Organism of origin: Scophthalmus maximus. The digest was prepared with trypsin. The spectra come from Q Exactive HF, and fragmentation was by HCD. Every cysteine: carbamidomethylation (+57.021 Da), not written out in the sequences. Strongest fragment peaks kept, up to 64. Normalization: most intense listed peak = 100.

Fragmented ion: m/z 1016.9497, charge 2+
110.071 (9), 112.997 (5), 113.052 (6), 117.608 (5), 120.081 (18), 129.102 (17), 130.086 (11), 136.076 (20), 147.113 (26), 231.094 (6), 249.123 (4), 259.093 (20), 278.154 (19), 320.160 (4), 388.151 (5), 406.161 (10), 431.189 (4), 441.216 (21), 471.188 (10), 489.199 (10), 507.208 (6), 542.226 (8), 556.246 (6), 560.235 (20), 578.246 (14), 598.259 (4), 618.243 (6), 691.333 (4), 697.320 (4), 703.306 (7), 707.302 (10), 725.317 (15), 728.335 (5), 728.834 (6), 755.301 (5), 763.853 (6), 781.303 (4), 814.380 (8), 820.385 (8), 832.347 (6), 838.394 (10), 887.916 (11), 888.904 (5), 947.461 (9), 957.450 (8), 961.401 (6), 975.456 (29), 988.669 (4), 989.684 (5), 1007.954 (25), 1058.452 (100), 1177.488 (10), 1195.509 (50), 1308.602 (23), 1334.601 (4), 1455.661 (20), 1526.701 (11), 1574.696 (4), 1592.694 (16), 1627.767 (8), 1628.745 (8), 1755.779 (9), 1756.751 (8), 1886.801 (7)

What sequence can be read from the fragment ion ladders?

With m/z 1016.9497 and charge 2+, the precursor has a neutral mass of 2031.885 Da.

y ions: C-terminus first, starting mass water plus a proton (19.018):
y1 147.113: +128.095 = K
y2 278.154: +131.041 = M
y3 441.216: +163.062 = Y
y4 556.246: +115.030 = D
y5 703.306: +147.060 = F
y6 832.347: +129.041 = E
y7 961.401: +129.054 = E
y8 1058.452: +97.051 = P
y9 1195.509: +137.057 = H
y10 1308.602: +113.093 = L/I
y11 1455.661: +147.059 = F
y12 1526.701: +71.040 = A
y13 1627.767: +101.066 = T
Gap between the last y ion and the whole peptide (MH+): 405.13 = a stretch of undetermined residues

b series | from N-terminus | start H+ (1.007):
b2 259.093: +258.086 = tentatively E + E
b3 406.161: +147.068 = F
b4 507.208: +101.047 = T
b5 578.246: +71.038 = A
b6 725.317: +147.071 = F
b7 838.394: +113.077 = L/I
b8 975.456: +137.062 = H
b? 1592.694: +617.238 = a stretch of undetermined residues
b? 1886.801: +294.107 = a gap, perhaps F + M(+15.99), or M + Y
What remains between the final b ion and the whole peptide (MH+, less water)? 128.08 = K

These steps get as far as <gap 258.086>FTAFLHPEEFDYMK, leaving the gaps open. Leu and Ile weigh the same, so both are written L.

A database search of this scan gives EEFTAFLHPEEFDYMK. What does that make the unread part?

Gap 258.086 -> EE (258.085)
Its calculated mass is 2031.892 Da, and the precursor gives 2031.885.

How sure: 99%
Fragment matches:
110.071	immonium H
120.081	immonium F
129.102	y1-H2O
130.086	y1-NH3
136.076	immonium Y
147.113	y1
231.094	a2
249.123	FT internal
259.093	b2
278.154	y2
320.160	FTA internal
388.151	b3-H2O
406.161	b3
441.216	y3
489.199	b4-H2O
507.208	b4
556.246	y4
560.235	b5-H2O
578.246	b5
598.259	y9++
618.243	PEEFD internal
697.320	a6
703.306	y5
707.302	b6-H2O
725.317	b6
728.335	y11++
728.834	y11++ iso1
763.853	y12++
781.303	PEEFDY internal
814.380	y13++
820.385	b7-H2O
832.347	y6
838.394	b7
887.916	y14++
947.461	a8
957.450	b8-H2O
961.401	y7
975.456	b8
1007.954	p-H2O++
1058.452	y8
1177.488	y9-H2O
1195.509	y9
1308.602	y10
1455.661	y11
1526.701	y12
1574.696	b13-H2O
1592.694	b13
1627.767	y13
1755.779	b14
1886.801	b15